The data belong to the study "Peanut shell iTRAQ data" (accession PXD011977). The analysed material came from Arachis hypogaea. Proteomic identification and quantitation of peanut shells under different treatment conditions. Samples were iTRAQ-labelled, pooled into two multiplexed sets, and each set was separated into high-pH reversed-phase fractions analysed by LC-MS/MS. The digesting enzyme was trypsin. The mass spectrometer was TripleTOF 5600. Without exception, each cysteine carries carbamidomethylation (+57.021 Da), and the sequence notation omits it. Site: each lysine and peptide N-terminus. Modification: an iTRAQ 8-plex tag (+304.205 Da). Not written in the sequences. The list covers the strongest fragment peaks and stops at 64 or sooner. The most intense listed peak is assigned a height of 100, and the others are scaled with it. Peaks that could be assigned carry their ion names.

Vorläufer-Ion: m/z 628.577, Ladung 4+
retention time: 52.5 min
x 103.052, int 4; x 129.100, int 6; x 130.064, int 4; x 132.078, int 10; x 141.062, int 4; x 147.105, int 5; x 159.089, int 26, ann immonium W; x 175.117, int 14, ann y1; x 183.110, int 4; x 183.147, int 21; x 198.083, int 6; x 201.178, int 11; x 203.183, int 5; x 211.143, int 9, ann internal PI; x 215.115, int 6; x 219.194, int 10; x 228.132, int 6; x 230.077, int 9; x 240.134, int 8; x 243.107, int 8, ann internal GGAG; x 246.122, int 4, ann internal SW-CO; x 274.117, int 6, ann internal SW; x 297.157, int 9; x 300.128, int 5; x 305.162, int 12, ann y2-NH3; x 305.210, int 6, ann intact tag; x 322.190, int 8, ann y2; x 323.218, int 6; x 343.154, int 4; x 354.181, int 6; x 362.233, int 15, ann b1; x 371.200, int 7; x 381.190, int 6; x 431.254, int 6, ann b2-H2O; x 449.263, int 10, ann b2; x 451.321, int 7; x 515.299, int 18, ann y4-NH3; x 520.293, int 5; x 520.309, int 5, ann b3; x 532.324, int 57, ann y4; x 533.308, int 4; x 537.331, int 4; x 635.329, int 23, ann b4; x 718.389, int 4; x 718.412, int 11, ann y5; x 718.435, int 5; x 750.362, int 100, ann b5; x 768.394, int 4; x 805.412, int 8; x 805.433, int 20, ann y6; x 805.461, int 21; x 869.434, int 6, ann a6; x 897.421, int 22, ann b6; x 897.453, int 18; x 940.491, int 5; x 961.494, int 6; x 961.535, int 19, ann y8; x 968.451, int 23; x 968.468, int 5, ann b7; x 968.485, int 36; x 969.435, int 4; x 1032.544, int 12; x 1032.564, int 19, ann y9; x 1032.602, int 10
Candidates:
1) GSADDFAIGGAGGVAGVSWPIFR: near certain
Mods: only the fixed ones | Formula: C107[13C]7H171N30[15N]O33 | Calculated monoisotopic mass: 2510.2861 Da | Matched intensity: 56% | Bonds covered: 14 of 22 | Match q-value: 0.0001 | Neutral mass: 2510.279 Da | Stretches of unproven order: I8-V14, G16-V17, P20-I21